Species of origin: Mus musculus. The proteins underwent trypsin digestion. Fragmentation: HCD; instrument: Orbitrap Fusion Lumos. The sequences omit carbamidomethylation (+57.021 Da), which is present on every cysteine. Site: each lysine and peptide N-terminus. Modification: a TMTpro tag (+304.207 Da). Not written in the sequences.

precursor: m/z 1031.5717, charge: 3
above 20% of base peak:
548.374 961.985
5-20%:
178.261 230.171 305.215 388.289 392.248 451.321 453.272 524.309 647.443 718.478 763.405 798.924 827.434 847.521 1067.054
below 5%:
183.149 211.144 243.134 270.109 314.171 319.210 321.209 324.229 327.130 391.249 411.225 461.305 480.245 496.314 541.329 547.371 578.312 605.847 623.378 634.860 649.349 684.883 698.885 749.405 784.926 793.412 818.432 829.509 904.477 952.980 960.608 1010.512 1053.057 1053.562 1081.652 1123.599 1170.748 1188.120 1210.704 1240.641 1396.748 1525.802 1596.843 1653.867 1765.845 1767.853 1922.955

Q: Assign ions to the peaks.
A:
y1	451.321
y2	548.374
y3	647.443
y3(2+)	324.229
y4	718.478
y5	847.521
y6	960.608
y8	1170.748
b1	392.248
b3	578.312
b4	649.349
b5	1081.652
b5(2+)	541.329
b6	1210.704
b6(2+)	605.847
b8	1396.748
b8(2+)	698.885
b9	1525.802
b9(2+)	763.405
b10	1596.843
b10(2+)	798.924
b11	1653.867
b11(2+)	827.434
b13(2+)	904.477
b14	1922.955
b14(2+)	961.985
b15(2+)	1010.512
b16(2+)	1067.054
b17(2+)	1123.599
b18(2+)	1188.120
y5-H2O	829.509
b11-H2O(2+)	818.432
b14-H2O(2+)	952.980
internal PL-CO	183.149
internal PL	211.144
internal LE	243.134
internal PGD	270.109
internal LEA	314.171
internal GPGD	327.130
internal PLLE	453.272
internal PGDPL	480.245
internal PLLEA	524.309
internal PLLEAV	623.378
whole tag	305.215

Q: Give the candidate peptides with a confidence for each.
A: SGEAKEGEEAGPGDPLLEAVPK [high]

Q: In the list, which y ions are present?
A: y1, y2, y3, y4, y5, y6 and y8.

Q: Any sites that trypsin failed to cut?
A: Missed cleavages: 1; C-terminal to K5.